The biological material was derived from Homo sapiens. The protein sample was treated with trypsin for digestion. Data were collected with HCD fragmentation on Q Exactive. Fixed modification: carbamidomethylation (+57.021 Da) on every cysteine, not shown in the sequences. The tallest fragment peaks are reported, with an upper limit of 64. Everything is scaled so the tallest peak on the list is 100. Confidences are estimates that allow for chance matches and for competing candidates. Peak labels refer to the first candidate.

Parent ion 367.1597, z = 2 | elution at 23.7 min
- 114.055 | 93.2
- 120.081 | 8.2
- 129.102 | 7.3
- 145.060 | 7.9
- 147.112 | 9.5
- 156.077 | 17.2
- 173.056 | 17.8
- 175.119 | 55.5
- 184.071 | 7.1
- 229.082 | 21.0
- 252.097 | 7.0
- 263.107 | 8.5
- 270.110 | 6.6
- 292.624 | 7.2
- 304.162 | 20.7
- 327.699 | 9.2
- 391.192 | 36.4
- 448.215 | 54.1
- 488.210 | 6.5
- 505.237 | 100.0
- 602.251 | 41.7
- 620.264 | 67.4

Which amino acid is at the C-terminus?
The residue is arginine (R).

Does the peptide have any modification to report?
Yes, namely acetylation on the N-terminus.

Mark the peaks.
y(1) +R at 175.119, y(2) +E at 304.162, y(3) +S at 391.192, y(4) +G at 448.215, y(5) +G at 505.237, y(6) +D at 620.264, b(1) +(ac)-A at 114.055, b(2) +D at 229.082, y(5)-17 at 488.210, y(6)-18 at 602.251, int(GS) at 145.060, int(DG) at 173.056

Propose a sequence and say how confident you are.
(ac)-ADGGSER - confident, 99%